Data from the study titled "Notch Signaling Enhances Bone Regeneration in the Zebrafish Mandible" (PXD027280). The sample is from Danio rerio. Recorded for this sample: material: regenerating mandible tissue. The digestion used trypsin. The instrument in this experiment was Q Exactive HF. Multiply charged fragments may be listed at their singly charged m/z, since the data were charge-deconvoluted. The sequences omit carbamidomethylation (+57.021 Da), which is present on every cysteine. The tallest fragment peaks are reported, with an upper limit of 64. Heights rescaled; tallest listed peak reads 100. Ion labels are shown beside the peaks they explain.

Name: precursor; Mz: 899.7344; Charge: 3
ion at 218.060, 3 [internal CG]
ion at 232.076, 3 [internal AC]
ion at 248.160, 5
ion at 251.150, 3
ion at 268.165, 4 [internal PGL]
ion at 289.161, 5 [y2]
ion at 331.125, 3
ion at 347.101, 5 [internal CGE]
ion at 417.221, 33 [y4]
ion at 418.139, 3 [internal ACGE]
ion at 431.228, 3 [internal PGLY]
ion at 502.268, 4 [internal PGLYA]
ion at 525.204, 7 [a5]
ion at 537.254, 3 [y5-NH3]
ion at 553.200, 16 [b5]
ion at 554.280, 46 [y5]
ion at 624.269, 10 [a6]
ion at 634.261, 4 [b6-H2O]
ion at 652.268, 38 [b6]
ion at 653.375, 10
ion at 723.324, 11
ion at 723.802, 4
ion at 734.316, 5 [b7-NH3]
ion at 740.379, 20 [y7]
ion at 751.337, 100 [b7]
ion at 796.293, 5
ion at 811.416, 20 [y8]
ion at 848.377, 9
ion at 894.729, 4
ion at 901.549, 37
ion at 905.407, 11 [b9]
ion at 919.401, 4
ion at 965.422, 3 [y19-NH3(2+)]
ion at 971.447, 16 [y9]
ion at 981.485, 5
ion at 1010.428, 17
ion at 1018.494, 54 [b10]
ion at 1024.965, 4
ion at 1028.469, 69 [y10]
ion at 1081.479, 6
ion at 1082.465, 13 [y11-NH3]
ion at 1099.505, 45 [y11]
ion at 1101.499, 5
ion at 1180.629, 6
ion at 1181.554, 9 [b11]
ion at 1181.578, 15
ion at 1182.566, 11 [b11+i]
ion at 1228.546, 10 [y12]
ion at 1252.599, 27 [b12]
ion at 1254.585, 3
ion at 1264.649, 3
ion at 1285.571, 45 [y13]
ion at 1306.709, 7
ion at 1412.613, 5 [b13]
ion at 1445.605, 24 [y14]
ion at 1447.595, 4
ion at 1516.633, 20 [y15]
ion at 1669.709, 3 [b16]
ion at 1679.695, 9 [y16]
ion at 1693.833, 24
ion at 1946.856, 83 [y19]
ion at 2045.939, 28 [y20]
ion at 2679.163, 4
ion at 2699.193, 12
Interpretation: DGQDHVVPGLYACGEAGCASVHGANR (very strong)
Theoretical neutral mass: 2696.1820 Da
Mass error: -0.2 ppm
Matched intensity: 80%
Source protein: Succinate dehydrogenase [ubiquinone] flavoprotein subunit, mitochondrial (sdha, Q7ZVF3)
Position in protein: 423-448
Precursor neutral mass: 2696.181 Da
Order taken from the database: D1-H5, P8-G9, S20-V21, G23-A24, N25-R26